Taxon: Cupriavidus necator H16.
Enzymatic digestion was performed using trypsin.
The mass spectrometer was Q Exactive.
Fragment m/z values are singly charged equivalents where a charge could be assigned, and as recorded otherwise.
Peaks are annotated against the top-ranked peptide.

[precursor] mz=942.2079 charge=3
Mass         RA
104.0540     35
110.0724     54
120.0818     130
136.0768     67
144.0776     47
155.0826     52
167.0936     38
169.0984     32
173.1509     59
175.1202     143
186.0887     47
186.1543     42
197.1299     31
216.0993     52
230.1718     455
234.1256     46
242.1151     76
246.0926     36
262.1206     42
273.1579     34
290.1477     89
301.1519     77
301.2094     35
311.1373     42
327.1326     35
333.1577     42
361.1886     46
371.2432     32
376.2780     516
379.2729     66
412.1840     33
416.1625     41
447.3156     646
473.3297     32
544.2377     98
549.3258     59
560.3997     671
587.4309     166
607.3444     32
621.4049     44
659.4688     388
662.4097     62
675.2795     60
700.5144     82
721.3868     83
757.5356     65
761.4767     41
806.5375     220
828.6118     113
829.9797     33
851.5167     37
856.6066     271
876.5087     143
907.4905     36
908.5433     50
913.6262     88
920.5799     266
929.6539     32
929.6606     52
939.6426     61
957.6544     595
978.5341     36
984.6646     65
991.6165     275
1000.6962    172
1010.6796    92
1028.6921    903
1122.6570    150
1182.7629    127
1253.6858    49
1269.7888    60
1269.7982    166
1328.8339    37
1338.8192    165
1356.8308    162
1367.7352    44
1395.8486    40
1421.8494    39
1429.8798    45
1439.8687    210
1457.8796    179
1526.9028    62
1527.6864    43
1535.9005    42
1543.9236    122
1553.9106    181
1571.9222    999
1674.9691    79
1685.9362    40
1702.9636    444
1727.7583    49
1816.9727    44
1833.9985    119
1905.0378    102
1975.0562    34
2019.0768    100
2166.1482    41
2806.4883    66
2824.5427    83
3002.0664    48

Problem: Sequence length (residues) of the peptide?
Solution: 21 amino acid residues.

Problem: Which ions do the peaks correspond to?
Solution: y1+ +K(tmt) = 376.2780, y2+ +A = 447.3156, y3+ +L = 560.3997, y4+ +V = 659.4688, y5+ +F = 806.5375, y6+ +N = 920.5799, y7+ +A = 991.6165, y8+ +M = 1122.6570, y10+ +NM = 1367.7352, b1+ +(tmt)-K(tmt) = 587.4309, b2+ +I = 700.5144, b3+ +G = 757.5356, b3++ = 379.2729, b4+ +V = 856.6066, b5+ +T = 957.6544, b6+ +A = 1028.6921, b8+ +PG = 1182.7629, b9+ +S = 1269.7888, b10+ +S = 1356.8308, b11+ +T = 1457.8796, b12+ +N = 1571.9222, b13+ +M = 1702.9636, b14+ +M = 1833.9985, b15+ +A = 1905.0378, b16+ +N = 2019.0768, b17+ +F = 2166.1482, b5-H2O+ = 939.6426, b6-H2O+ = 1010.6796, b10-H2O+ = 1338.8192, b11-H2O+ = 1439.8687, b12-H2O+ = 1553.9106, b13-NH3+ = 1685.9362, b14-NH3+ = 1816.9727, a4+ = 828.6118, a5+ = 929.6606, a6+ = 1000.6962, a10+ = 1328.8339, a11+ = 1429.8798, a12+ = 1543.9236, a13+ = 1674.9691, int PG = 155.0826, int AP = 169.0984, int AN = 186.0887, int TN = 216.0993, int NF-CO = 234.1256, int PGS = 242.1151, int NM = 246.0926, int NF = 262.1206, int ANF = 333.1577, int NFV = 361.1886, int PGSSTN = 544.2377, imm(M) = 104.0540, imm(F) = 120.0818, tag ion = 230.1718

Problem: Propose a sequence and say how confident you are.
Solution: (tmt)-K(tmt)IGVTAPGSSTNMMANFVLAK(tmt), 0.99

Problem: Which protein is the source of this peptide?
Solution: ABC-type transporter, periplasmic component (H16_A2383, Q0K943), residues 143 to 163.